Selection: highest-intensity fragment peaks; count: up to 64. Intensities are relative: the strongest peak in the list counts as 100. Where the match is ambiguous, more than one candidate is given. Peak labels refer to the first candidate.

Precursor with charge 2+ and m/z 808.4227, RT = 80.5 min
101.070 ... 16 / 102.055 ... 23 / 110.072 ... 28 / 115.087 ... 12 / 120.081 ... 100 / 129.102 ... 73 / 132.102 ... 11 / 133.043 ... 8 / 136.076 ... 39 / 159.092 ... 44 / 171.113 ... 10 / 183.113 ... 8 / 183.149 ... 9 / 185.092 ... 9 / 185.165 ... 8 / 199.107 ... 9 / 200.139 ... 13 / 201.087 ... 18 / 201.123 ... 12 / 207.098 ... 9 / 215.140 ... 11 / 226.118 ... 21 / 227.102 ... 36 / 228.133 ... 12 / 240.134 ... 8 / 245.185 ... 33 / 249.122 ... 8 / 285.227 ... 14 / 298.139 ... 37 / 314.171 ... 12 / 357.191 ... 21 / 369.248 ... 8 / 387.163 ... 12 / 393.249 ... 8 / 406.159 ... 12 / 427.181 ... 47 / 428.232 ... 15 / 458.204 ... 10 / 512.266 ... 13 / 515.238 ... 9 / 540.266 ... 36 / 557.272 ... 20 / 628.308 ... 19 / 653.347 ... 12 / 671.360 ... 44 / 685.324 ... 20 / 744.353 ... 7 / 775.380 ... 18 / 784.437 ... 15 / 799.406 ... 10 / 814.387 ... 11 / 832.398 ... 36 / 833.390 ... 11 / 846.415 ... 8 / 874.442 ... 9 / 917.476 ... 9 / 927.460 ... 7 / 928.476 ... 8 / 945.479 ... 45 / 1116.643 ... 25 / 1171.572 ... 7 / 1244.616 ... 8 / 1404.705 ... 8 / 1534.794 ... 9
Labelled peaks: 132.102 [y1+], 245.185 [y2+], 671.360 [y6+], 784.437 [y7+], 171.113 [b2+], 357.191 [b3+], 428.232 [b4+], 557.272 [b5+], 628.308 [b6+], 685.324 [b7+], 832.398 [b8+], 945.479 [b9+], 1171.572 [b11+], 653.347 [y6-H2O+], 814.387 [b8-H2O+], 927.460 [b9-H2O+], 799.406 [p-H2O++], 298.139 [int(PEA)], 314.171 [int(AEL)], 387.163 [int(WAE)], 427.181 [int(PEAE)], 458.204 [int(WAEA)], 540.266 [int(PEAEL)], 102.055 [immonium E], 120.081 [immonium F], 159.092 [immonium W]
Proposed sequence: AVWAEAGFLPEAELL
Certainty: 0.99
Modified residues: none
Molecular formula: C77H114N16O22
Precursor mass error: +0.9 ppm
Share of listed intensity explained: 54%
Bonds covered: 11 of 14
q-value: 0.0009
Measured neutral mass: 1614.831 Da
Stretches of unproven order: A1-V2, P10-E11, A12-E13

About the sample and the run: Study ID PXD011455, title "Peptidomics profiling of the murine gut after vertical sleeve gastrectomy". The sample comes from Mus musculus. The sample: extract: 80% acetonitrile supernatant, HLB solid phase extraction, reduced and alkylated peptides. Measurement was carried out with no protease digestion. Instrument | Q Exactive.